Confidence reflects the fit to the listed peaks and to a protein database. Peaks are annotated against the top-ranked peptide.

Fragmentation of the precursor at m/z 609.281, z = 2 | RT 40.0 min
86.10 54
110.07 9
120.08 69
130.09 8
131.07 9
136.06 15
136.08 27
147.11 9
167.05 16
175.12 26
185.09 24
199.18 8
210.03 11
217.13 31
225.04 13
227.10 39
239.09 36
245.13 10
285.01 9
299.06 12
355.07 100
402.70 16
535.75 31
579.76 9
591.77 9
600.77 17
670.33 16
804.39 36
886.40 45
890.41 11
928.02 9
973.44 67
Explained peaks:
- 120.08: Imm-F
- 136.08: Imm-Y
- 175.12: y1
- 185.09: int PS
- 217.13: a2
- 245.13: b2
- 535.75: y9²⁺
- 600.77: p-NH3²⁺
- 670.33: y5
- 886.40: y7
- 973.44: y8
Peptide call: FPSSEFYQGR [0.99]
Calculated monoisotopic mass: 1216.5513 Da
Matched intensity: 45%
Bonds covered: 5 of 9
Protein match: Helicase SEN1 (SEN1, Q00416)
Protein positions: 1664-1673
Neutral mass: 1216.547 Da

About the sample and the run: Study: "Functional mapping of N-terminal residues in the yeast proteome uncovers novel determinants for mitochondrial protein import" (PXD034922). The analysed material came from Saccharomyces cerevisiae. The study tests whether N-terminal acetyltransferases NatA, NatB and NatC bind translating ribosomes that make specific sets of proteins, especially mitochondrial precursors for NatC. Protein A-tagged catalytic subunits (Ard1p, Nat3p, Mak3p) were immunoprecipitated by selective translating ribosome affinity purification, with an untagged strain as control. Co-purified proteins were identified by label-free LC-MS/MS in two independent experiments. Experimental condition: strain: BY4741; material: cells; genotype: ARD1-protein A tagged; treatment: bait Ard1p (NatA); extract: IgG affinity purification of translating ribosomes (sel-TRAP). Digestion enzyme: trypsin. Instrument: Q Exactive (fragmentation by HCD).